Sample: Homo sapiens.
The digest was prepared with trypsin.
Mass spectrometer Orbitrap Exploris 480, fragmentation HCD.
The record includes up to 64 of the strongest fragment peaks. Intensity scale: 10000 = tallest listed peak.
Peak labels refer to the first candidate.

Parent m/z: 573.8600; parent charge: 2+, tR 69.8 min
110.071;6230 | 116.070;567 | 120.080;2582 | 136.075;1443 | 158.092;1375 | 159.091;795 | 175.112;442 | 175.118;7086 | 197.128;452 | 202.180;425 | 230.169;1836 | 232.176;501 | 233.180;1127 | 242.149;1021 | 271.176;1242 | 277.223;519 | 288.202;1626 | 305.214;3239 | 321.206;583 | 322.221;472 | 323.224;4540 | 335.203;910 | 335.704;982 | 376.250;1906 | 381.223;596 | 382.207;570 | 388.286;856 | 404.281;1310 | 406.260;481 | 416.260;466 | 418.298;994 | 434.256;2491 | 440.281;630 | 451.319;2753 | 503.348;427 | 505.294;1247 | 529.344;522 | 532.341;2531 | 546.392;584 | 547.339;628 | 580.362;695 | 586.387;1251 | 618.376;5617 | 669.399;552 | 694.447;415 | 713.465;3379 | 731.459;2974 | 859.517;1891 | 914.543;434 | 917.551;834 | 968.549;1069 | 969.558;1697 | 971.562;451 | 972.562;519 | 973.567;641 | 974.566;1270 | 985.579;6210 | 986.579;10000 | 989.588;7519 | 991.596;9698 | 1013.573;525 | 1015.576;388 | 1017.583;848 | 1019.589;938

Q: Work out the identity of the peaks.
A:
mz,ion
175.118,y1
288.202,y2
416.260,y3
529.344,y4
713.465,y6
434.256,b1
505.294,b2
618.376,b3
731.459,b4
859.517,b5
158.092,y1-NH3
271.176,y2-NH3
406.260,a1
305.214,whole tag

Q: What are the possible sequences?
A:
#1 [+304.2071]-EALIQLR [secure, 98%]